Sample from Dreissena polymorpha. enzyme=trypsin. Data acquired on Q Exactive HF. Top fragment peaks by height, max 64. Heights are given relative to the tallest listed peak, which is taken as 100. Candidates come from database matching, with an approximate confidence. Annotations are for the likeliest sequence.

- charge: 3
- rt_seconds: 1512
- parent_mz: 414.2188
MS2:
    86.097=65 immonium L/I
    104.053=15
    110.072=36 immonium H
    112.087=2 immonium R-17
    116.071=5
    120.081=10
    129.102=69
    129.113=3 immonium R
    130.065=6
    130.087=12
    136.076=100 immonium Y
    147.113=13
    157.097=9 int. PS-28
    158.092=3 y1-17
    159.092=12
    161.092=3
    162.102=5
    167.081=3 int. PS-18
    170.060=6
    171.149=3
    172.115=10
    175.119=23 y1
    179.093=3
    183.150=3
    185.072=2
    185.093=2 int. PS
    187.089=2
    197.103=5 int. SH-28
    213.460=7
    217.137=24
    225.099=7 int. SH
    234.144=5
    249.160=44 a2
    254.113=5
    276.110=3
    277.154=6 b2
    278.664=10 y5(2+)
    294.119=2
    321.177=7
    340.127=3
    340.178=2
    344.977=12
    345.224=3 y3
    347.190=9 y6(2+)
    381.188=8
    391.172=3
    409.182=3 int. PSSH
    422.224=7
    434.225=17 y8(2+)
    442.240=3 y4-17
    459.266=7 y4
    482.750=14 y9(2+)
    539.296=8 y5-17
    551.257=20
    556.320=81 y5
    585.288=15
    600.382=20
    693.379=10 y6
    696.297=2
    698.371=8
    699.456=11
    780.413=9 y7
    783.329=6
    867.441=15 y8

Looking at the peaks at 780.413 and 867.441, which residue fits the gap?
gap=87.028; residue=serine (S); residue mass=87.032

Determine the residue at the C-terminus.
The residue is arginine (R).

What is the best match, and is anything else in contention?
1. IYPSSHPNGIR: very high
Likely interfering peptide: MLYTSSK (2+), giving y1 147.113, y2 234.144, y3 321.177, y4 422.224, y5 585.288, y6 698.371